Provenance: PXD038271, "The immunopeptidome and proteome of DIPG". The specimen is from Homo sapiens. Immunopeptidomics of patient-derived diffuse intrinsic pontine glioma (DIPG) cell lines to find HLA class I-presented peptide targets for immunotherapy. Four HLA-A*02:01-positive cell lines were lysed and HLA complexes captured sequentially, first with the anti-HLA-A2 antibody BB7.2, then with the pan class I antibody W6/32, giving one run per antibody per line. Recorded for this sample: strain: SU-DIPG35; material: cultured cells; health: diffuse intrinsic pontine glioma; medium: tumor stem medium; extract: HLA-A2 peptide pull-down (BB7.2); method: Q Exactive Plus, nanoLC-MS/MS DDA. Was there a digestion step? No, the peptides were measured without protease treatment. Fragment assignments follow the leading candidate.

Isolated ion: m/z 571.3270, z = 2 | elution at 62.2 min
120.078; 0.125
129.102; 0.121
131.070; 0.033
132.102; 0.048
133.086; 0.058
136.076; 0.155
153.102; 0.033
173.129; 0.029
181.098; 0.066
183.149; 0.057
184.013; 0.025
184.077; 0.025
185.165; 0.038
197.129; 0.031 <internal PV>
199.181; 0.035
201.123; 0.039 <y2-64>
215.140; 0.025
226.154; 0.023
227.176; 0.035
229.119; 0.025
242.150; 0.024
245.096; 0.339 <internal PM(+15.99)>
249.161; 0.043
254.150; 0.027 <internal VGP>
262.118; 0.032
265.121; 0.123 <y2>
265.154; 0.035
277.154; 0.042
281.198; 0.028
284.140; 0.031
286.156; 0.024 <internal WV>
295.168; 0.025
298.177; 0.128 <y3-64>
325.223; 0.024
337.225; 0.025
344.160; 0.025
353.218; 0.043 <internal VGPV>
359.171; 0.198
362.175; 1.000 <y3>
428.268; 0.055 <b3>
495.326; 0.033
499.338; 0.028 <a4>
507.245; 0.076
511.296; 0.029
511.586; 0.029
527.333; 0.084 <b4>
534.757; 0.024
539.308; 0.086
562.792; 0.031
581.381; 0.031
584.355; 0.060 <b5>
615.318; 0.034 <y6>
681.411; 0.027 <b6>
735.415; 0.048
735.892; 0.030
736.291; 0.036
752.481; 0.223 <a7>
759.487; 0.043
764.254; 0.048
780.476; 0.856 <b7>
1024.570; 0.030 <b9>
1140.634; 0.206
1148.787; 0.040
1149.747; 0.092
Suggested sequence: KLWVGPVPM(+15.99)V 99%
Mods: oxidation on M9
Molecular formula: C55H88N12O12S
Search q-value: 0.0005
Taxon: Homo sapiens
Precursor neutral mass: 1140.639 Da
Order not fixed by the main ion series: K1-W3